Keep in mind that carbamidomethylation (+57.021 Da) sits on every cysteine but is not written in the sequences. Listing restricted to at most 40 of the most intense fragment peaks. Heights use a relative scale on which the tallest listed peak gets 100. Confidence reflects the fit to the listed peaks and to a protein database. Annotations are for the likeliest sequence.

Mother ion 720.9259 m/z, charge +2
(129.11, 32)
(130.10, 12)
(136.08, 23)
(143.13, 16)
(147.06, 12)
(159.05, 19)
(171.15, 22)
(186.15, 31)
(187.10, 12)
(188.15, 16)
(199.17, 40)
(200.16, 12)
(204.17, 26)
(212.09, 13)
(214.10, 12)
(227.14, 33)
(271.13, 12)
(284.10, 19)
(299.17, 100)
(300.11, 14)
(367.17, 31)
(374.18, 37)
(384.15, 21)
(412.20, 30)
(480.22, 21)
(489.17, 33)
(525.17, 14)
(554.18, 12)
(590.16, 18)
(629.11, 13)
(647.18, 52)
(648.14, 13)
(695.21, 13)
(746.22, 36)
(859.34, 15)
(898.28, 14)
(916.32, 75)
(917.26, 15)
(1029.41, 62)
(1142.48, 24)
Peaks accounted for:
mz,ion
299.17,b3
916.32,y10
1029.41,y11
647.18,y7
374.18,y4
746.22,y8
489.17,y5
129.11,y1-H2O
186.15,y2-H2O
412.20,b4
204.17,y2
1142.48,y12
171.15,b2
384.15,a4
590.16,y6
143.13,a2
859.34,y9
917.26,y10 isotope
898.28,y10-H2O
525.17,b5
648.14,y7 isotope
629.11,y7-H2O
695.21,b7
554.18,a6
147.06,y1
271.13,a3
Possible peptides:
#1 LGQILGLVGTN(+0.98)GIGK, almost certain, 99%
Modified residues: deamidation on N11
Formula: C64H113N17O20
Calculated mass: 1439.8348 Da
Precursor error: +1.7 ppm
Explained intensity: 73%
Residues whose order the peaks leave open: L1-G2, G12-I13

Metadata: Material from Plasmodium berghei anka was analysed. The sample: strain: ANKA; extract: anti-HA co-immunoprecipitation. The fragment scans are low resolution (about ±0.5 m/z).